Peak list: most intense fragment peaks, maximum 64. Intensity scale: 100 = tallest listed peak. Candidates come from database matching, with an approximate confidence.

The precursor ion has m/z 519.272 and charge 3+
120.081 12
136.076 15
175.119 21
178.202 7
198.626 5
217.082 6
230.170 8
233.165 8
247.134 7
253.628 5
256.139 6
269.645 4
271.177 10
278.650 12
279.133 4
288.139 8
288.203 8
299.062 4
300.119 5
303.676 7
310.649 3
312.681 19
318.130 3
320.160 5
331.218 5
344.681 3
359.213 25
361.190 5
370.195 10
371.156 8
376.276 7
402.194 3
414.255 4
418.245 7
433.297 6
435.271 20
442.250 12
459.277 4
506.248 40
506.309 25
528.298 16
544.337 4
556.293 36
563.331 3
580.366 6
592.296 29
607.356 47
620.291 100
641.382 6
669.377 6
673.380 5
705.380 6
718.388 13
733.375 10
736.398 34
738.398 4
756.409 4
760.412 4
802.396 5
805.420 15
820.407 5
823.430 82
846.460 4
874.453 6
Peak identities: 620.291 is b3+; 823.430 is y7+; 607.356 is y5+; 506.248 is b2+; 556.293 is b3-CH4SO+; 736.398 is y6+; 592.296 is a3+; 359.213 is b1+; 506.309 is y4+; 175.119 is y1+; 435.271 is y3+; 805.420 is y7-H2O+; 718.388 is y6-H2O+; 120.081 is imm F; 442.250 is b2-CH4SO+; 271.177 is y2-NH3+; 733.375 is b4+; 230.170 is whole tag; 288.203 is y2+; 418.245 is y3-NH3+; 705.380 is a4+; 217.082 is internal SE; 669.377 is b4-CH4SO+; 300.119 is internal SET-H2O; 320.160 is internal TAF; 331.218 is a1+; 820.407 is b5+; 802.396 is b5-H2O+; 756.409 is b5-CH4SO+; 318.130 is internal SET
Proposed peptide: (+229.16)-EM(+15.99)NLSETAFIR - 99%
Calculated mass: 1554.7915 Da | Matched intensity: 73% | Bond coverage: 10 of 10 | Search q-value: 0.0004 | Protein: Phenazine biosynthesis-like domain-containing protein 1 (Pbld1, Q9DCG6) | Position in protein: 41-51 | Taxon: Mus musculus | Residues the ladder does not order: none

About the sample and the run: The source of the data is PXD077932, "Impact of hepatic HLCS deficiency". The sample was taken from Mus musculus. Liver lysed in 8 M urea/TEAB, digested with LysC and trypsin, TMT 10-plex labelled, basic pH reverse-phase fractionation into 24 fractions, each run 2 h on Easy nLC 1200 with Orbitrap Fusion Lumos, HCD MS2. Sample conditions: run type: fraction series; material: liver; genotype: Hlcs floxed; time: 24 h fasted; tmt mix: eGFP-injected control and iCre-injected Hlcs liver knockout; fraction: 19. Cleaved with trypsin. Setup: Orbitrap Fusion Lumos, HCD.